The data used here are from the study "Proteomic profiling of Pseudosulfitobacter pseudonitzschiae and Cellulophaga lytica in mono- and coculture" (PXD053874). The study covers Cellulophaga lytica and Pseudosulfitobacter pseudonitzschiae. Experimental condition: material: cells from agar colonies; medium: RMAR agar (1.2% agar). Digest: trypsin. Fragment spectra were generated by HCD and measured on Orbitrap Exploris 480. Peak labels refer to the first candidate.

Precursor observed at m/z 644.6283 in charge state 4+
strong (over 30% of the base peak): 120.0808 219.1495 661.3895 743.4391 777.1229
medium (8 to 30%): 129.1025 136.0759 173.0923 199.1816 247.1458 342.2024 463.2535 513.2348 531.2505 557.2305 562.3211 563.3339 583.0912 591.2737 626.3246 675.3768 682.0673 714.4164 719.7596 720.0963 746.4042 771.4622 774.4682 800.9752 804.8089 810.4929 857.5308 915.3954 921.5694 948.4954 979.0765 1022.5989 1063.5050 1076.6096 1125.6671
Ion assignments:
- y_7, 771.4622
- y_10 +PEK, 1125.6671
- y_10 2+, 563.3339
- y_14 2+, 800.9752
- y_15 2+ +L, 857.5308
- y_16 2+ +K, 921.5694
- y_17 2+ +D, 979.0765
- y_18 2+ +S, 1022.5989
- y_18 3+, 682.0673
- y_19 3+ +L, 719.7596
- y_20 3+ +A, 743.4391
- y_21 3+ +T, 777.1229
- y_21 4+, 583.0912
- b_2 +FV, 247.1458
- y_1-H2O, 129.1025
- a_2, 219.1495
- internal TA, 173.0923
- Imm-F, 120.0808
- y_19 3+ isotope, 720.0963
Top hit: FVTALSDKLSFLKPEKLNLNGLK (probable)
Mods: none
Theoretical neutral mass: 2574.4785 Da
Mass error: +2.2 ppm
Bonds covered: 10 of 22
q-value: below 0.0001
Neutral mass: 2574.484 Da
Stretches of unproven order: F1-V2, S10-K13, P14-K16, L17-K23